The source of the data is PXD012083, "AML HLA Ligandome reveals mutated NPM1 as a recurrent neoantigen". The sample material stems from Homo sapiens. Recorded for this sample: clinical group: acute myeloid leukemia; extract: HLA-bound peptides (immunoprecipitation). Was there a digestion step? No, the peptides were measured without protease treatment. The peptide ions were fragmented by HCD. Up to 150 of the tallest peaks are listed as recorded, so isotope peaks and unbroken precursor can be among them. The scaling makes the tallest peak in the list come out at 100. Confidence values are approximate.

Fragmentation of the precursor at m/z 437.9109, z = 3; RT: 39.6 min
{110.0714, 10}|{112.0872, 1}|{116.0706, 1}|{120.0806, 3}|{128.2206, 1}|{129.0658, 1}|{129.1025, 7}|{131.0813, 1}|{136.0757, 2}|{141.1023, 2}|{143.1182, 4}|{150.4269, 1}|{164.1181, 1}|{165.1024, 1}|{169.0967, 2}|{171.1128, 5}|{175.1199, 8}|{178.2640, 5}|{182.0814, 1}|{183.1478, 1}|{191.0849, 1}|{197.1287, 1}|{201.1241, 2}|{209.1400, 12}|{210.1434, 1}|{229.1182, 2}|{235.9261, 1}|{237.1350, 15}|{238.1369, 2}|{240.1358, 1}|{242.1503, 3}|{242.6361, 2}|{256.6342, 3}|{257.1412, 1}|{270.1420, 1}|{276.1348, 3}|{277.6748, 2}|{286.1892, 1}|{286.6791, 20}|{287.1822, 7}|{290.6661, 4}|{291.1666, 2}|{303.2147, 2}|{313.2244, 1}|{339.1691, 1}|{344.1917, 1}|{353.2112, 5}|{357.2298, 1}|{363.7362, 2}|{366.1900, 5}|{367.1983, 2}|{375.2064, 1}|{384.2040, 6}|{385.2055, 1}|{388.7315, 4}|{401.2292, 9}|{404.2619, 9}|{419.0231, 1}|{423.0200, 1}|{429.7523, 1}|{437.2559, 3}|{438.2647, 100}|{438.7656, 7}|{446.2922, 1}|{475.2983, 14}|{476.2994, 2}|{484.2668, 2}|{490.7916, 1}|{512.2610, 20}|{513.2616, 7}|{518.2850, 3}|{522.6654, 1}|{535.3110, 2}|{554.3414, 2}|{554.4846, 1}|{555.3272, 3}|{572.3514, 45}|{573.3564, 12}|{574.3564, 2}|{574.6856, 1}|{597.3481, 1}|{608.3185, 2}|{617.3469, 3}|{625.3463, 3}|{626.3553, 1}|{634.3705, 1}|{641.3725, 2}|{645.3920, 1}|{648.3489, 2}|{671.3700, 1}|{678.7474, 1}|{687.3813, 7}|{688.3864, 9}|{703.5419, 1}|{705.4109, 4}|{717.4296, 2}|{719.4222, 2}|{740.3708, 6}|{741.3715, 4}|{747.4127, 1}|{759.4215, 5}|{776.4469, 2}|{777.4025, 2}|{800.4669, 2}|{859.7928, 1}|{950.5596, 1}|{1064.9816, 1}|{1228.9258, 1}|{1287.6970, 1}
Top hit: HVFQIDPATKR
Est. probability: 0.99
Could also be: -
Elemental formula: C59H94N18O16
Precursor mass error: +1.0 ppm
Share of listed intensity explained: 52%
Bonds covered: 9 of 10
Protein match: Homer protein homolog 3 (HOMER3, Q9NSC5)
Species: Homo sapiens
Observed mass: 1310.711 Da
Residues the ladder does not order: H1-V2
Assignments:
  110.0714 Imm-H
  112.0872 Imm-R-NH3
  120.0806 Imm-F
  141.1023 internal-PA-CO
  169.0967 internal-PA
  175.1199 y1
  201.1241 internal-ID-CO
  209.1400 a2
  210.1434 a2 isotope
  229.1182 internal-ID
  237.1350 b2
  238.1369 b2 isotope
  242.1503 internal-QI
  256.6342 b4^2
  276.1348 internal-FQ
  277.6748 y5-H2O^2
  286.1892 y2-NH3
  286.6791 y5^2
  287.1822 y5^2 isotope
  303.2147 y2
  344.1917 y6^2
  366.1900 b3-H2O
  384.2040 b3
  385.2055 b3 isotope
  404.2619 y3
  475.2983 y4
  476.2994 y4 isotope
  484.2668 a4
  512.2610 b4
  513.2616 b4 isotope
  554.3414 y5-H2O
  555.3272 y5-NH3
  572.3514 y5
  573.3564 y5 isotope
  574.3564 y5 2nd isotope
  597.3481 a5
  608.3185 b5-NH3
  625.3463 b5
  626.3553 b5 isotope
  687.3813 y6
  740.3708 b6
  741.3715 b6 isotope
  800.4669 y7